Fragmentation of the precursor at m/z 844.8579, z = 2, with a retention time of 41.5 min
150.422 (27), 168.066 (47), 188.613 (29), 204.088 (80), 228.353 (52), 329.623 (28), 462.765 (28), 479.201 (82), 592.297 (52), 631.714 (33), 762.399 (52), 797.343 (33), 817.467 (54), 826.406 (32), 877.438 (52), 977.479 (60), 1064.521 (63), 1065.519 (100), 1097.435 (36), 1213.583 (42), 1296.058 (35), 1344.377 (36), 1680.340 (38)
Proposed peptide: TDTC[+57.0215]M[+15.9949]STNGLLC[+57.0215]SGR
Estimated confidence: fairly high
Error: +2.9 ppm
Share of listed intensity explained: 32%
Bonds covered: 5 of 14
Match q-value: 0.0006
Observed mass: 1687.701 Da
Order not fixed by the main ion series: T1-M5, T7-N8, G9-L10, C12-R15
What each peak is:
- y4, 479.201
- y5, 592.297
- y7, 762.399
- y9, 977.479
- y10, 1064.521
- b10, 1097.435

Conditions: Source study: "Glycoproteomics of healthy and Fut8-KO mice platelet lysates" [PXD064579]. The material is from Mus musculus. Sample details: material: platelet lysate; extract: HILIC glycopeptide enrichment of tryptic peptides. enzyme=trypsin. The mass spectrometer used was Orbitrap Exploris 480, with HCD as the fragmentation method.